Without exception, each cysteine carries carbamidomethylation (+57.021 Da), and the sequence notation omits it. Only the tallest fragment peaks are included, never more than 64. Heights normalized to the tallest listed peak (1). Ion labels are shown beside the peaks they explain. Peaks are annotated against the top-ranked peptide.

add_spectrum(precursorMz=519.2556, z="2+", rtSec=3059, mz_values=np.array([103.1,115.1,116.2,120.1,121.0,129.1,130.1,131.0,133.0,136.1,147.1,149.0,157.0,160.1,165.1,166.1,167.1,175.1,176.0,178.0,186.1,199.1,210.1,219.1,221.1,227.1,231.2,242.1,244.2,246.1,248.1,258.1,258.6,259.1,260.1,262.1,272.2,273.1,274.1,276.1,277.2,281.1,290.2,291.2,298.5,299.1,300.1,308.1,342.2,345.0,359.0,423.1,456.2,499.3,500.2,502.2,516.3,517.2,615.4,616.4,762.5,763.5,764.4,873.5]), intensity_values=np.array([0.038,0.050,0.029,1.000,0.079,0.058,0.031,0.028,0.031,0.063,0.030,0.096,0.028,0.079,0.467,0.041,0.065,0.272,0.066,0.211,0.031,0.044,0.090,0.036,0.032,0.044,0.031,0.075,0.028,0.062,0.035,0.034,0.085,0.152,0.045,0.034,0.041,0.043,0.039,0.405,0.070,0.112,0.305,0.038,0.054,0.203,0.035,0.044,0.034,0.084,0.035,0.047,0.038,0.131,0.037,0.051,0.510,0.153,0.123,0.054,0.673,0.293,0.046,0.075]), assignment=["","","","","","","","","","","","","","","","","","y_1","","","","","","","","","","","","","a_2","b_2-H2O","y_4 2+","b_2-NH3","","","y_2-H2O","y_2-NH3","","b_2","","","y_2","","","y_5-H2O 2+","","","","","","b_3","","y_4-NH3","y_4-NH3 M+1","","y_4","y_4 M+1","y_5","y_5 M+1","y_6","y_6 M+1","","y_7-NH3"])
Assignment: FQFVPEN(deam)R (confidence 0.99)
Modified residues: deamidation on N7
Calculated monoisotopic mass: 1036.4978 Da
Precursor error: -1.1 ppm
Explained intensity: 50%
Bond coverage: 5 of 7
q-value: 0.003
Observed mass: 1036.497 Da

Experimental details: Protease: trypsin. Frag. method: HCD. Expect fragment mass errors of up to 0.5 m/z.